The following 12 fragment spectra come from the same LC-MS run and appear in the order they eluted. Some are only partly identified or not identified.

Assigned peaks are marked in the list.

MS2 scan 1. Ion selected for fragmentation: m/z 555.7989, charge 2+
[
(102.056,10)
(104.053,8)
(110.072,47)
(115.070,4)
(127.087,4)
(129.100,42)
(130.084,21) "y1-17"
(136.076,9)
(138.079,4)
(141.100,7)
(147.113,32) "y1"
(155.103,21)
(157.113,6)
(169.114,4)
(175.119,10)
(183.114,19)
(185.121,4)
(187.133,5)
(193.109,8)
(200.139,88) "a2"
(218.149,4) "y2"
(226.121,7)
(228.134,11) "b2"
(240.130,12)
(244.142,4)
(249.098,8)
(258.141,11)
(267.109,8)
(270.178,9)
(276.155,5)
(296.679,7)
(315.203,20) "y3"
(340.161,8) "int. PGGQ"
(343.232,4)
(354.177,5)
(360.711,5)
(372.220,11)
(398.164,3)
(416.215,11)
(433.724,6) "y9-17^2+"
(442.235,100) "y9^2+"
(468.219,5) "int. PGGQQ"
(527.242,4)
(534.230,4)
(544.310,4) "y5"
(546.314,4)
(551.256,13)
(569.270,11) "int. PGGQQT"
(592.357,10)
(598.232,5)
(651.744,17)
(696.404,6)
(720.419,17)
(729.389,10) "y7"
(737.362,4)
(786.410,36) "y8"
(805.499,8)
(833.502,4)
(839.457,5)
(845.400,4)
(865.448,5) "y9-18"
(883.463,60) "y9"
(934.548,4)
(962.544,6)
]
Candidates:
* NLPGGQQTPAK - very high, 99%
Mass error: +0.3 ppm
Protein's organism: Gallus gallus
Further peaks fit a co-eluting peptide: RLPPQQIEK (2+, m/z 554.83): y2 276.155, b5 592.357, b6 720.419, b7 833.502, y7 839.457, b8 962.544

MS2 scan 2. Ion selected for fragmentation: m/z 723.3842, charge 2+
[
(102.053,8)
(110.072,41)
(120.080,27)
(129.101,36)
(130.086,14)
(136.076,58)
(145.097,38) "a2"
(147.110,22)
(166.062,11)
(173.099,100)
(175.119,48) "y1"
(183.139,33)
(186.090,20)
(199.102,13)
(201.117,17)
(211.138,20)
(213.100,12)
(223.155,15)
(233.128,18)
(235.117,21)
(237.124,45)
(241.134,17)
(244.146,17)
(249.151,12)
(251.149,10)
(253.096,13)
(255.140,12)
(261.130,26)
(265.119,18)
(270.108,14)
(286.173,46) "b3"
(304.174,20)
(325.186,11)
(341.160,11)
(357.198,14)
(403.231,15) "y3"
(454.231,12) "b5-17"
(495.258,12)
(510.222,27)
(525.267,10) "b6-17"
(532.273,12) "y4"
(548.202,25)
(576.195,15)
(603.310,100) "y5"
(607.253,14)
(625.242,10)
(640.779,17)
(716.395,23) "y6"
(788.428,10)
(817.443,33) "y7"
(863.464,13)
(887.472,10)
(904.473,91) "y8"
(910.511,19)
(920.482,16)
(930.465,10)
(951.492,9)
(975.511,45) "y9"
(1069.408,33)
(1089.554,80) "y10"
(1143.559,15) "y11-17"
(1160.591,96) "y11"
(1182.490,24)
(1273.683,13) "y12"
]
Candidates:
* TAIANASTLAEVER - very high, 99%
Mass error: +1.2 ppm

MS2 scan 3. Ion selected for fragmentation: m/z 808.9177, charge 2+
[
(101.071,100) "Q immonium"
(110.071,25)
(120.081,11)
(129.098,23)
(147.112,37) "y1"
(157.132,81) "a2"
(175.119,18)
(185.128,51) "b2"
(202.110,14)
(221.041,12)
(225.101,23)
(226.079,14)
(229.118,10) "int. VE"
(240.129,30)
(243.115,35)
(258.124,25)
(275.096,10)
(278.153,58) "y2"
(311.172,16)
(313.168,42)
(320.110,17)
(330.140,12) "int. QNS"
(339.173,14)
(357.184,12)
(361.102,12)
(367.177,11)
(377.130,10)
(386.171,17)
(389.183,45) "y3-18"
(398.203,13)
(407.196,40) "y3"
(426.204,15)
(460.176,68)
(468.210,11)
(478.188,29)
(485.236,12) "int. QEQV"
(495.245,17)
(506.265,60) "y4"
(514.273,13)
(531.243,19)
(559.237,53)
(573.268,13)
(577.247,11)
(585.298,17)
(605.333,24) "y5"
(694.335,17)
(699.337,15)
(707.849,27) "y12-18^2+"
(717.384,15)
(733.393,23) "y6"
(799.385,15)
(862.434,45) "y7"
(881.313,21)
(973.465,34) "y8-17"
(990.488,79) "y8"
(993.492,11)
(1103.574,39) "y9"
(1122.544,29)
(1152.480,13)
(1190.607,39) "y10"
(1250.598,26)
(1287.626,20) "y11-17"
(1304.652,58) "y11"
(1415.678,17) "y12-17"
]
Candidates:
* ALQNSIQEQVVEMK - very high, 99%
Mass error: -1.9 ppm
Protein's organism: Gallus gallus

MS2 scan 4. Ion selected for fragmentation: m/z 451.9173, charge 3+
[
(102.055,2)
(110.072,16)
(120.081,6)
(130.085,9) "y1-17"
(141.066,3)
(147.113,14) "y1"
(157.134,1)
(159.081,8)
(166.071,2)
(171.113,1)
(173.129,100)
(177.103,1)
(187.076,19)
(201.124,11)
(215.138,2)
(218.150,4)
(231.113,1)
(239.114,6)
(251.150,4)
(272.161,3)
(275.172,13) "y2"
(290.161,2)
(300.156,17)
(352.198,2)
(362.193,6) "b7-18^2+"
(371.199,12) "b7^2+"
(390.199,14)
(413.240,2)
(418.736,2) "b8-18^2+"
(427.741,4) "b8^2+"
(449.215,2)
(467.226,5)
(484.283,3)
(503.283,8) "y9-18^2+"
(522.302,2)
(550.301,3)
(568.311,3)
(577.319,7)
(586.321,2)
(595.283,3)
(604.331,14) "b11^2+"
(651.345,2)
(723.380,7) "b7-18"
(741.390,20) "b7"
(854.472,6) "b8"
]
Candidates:
* TTKDPPTLQPQK - moderate, 80%
* something unlisted - very low, 20%

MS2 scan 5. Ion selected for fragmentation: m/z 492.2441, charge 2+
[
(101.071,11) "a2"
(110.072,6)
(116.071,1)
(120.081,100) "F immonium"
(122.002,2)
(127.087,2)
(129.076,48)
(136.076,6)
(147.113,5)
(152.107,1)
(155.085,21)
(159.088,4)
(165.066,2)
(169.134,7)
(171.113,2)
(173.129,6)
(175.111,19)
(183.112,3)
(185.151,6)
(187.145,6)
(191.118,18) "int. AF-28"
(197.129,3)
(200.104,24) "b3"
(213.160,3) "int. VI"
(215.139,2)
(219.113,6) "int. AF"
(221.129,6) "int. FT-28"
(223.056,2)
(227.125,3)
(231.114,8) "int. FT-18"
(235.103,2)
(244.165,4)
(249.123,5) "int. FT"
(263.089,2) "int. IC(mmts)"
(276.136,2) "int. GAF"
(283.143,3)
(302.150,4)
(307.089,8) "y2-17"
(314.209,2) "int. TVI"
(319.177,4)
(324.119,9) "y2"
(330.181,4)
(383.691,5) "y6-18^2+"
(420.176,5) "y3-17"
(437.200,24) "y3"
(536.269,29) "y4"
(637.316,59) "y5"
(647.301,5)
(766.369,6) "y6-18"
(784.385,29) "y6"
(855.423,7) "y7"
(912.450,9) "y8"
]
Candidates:
* AGAFTVIC(mmts)R - very high, 99%
Mass error: +0.8 ppm
Protein's organism: Gallus gallus

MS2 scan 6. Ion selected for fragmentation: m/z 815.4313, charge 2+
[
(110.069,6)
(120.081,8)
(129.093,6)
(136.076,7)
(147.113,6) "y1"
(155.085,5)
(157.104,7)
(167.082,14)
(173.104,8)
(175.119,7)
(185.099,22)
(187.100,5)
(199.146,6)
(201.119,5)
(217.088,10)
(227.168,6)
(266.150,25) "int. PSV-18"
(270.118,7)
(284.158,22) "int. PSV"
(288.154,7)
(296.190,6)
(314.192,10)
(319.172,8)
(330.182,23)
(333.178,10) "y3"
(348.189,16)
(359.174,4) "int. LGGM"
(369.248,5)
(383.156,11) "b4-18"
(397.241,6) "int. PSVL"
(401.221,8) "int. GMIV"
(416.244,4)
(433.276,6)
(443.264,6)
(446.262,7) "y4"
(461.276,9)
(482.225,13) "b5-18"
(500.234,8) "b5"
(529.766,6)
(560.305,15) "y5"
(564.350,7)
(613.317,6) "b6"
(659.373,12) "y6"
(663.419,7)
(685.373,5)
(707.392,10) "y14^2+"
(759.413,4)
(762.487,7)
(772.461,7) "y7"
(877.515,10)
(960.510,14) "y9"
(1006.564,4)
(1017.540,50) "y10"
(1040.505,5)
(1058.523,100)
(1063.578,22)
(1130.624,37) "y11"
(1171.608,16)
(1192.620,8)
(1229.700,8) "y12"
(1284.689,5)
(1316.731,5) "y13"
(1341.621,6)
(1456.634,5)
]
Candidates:
* TDPSVLGGMIVNIGEK - very high, 99%
Mass error: +2.3 ppm
Protein's organism: Gallus gallus
Further peaks fit a co-eluting peptide: ATDC(mmts)EGEDVVYLLR (2+, m/z 814.87): y1 175.119, y4 564.350, y5 663.419, y6 762.487, y7 877.515, y8 1006.564, y9 1063.578, y10 1192.620, y11 1341.621

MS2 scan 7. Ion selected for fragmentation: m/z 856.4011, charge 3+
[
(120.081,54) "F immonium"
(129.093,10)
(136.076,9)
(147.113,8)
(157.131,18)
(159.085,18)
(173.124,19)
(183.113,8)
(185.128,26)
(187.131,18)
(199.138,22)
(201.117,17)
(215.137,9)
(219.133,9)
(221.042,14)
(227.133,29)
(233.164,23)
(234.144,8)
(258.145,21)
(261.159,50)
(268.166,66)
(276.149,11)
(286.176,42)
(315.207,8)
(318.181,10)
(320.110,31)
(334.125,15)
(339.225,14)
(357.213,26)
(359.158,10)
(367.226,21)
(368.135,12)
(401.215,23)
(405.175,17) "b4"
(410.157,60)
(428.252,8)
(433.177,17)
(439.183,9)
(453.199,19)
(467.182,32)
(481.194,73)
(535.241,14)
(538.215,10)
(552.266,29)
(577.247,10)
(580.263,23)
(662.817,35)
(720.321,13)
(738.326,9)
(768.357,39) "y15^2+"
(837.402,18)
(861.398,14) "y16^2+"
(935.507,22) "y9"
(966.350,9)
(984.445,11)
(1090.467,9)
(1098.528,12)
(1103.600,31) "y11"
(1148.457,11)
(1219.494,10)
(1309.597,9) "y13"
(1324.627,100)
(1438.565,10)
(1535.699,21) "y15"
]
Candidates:
* AGFEAVEAAWPEGC(mmts)PAPALHAAAER - high, 90%
Mass error: +3.2 ppm
Protein's organism: Gallus gallus

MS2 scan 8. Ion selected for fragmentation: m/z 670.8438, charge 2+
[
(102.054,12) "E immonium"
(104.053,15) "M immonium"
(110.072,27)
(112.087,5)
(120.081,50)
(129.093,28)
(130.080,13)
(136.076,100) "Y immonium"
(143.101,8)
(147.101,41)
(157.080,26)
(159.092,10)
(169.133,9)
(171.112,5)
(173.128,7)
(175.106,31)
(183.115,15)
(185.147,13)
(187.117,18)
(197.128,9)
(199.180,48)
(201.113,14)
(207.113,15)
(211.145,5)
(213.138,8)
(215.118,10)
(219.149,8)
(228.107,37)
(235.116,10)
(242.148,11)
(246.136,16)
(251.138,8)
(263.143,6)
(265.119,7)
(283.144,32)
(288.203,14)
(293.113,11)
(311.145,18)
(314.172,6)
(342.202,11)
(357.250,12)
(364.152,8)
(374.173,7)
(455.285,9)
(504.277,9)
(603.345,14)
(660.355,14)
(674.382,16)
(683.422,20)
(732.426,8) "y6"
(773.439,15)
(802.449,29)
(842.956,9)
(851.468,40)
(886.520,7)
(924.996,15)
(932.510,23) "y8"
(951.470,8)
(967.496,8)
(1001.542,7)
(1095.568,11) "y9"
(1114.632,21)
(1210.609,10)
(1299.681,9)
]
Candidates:
* SSAYEALMEIVK - high, 90%
Mass error: +2.8 ppm
Protein's organism: Gallus gallus

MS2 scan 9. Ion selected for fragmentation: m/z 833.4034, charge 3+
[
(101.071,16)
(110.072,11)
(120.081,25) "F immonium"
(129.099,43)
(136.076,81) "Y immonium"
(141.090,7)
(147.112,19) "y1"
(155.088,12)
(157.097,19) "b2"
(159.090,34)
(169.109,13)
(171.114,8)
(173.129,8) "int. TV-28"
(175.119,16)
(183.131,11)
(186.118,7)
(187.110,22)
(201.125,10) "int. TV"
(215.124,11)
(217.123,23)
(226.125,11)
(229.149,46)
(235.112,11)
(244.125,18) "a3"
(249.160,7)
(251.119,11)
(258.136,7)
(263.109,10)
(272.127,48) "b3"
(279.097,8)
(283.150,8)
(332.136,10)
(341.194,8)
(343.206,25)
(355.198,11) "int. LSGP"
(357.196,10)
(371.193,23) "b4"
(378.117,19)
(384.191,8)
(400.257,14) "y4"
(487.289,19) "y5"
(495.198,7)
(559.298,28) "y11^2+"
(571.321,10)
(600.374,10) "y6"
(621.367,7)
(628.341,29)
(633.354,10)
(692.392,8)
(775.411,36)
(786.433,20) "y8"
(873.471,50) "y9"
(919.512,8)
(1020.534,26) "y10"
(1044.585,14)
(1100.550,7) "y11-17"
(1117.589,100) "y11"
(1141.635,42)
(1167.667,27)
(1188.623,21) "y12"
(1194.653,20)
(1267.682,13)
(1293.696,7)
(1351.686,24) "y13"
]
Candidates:
* GVDVIC(mmts)ADGATVYAPFSGELSGPVK - very high, 99%
Mass error: +0.6 ppm

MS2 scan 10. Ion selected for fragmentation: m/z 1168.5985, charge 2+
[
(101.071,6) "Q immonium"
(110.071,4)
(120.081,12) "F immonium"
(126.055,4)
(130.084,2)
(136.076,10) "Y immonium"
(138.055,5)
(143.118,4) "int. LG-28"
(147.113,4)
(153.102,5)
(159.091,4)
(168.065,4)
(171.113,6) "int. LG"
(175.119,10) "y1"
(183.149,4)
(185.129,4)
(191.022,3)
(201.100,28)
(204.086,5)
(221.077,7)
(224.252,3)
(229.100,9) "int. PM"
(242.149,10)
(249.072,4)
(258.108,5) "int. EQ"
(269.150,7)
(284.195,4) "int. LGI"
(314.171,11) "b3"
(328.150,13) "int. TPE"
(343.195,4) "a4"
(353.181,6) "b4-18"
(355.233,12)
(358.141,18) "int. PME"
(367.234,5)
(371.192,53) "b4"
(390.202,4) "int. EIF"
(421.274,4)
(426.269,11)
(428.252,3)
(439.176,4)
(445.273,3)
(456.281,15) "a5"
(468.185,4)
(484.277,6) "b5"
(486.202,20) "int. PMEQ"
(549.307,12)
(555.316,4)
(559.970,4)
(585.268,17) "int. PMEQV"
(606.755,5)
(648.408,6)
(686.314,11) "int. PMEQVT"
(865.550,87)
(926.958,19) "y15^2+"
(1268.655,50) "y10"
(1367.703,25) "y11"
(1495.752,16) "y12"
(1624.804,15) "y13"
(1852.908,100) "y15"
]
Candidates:
* AELGIPMEQVTPEEIFYLTR - high, 90%
Mass error: +2.3 ppm
Protein's organism: Gallus gallus

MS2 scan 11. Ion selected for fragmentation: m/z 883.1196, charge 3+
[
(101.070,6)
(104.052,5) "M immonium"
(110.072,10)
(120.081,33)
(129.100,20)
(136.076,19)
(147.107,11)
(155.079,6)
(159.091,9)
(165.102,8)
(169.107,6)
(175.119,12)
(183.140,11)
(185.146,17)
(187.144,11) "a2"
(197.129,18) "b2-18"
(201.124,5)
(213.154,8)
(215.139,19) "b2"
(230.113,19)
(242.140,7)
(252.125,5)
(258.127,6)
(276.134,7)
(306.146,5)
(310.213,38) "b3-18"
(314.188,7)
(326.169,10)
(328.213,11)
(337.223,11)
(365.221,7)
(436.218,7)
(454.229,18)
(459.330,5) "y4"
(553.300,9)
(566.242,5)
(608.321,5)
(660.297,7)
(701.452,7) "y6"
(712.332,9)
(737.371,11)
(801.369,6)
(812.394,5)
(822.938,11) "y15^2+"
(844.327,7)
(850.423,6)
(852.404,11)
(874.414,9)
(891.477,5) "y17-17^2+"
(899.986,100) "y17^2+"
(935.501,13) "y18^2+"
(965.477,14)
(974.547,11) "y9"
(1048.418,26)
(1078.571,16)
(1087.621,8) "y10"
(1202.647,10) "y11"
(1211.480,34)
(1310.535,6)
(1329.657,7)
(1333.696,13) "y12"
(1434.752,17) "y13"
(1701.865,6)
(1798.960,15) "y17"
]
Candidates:
* LTLVC(mmts)DSAPGPITMDLTGDLEALKK - high, 90%
Mass error: +1.9 ppm
Protein's organism: Gallus gallus

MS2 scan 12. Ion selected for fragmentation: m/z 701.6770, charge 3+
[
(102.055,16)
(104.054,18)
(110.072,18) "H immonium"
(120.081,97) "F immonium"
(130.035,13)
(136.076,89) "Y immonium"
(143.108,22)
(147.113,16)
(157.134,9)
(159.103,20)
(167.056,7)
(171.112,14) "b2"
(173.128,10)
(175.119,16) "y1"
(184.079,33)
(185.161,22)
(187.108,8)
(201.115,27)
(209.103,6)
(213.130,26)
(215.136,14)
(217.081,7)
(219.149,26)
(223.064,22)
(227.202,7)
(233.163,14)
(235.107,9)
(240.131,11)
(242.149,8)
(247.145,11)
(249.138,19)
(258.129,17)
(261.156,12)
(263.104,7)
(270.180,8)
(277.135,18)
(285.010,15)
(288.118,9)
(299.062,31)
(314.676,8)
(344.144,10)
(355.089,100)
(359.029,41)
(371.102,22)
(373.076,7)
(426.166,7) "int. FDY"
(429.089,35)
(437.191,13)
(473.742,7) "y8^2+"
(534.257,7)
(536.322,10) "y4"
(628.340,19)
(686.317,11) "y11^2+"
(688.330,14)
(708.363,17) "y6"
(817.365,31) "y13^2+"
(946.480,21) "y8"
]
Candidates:
* LGLSVFDYFDTHGDFTLR - high, 90%
Mass error: -0.8 ppm

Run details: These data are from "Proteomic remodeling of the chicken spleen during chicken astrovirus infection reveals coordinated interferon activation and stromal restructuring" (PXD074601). Derived from Gallus gallus. Conditions of this sample: strain: specific-pathogen-free White Leghorn; material: spleen; time: 4 days post-infection. The protease here was trypsin. The measurements were made on Q Exactive.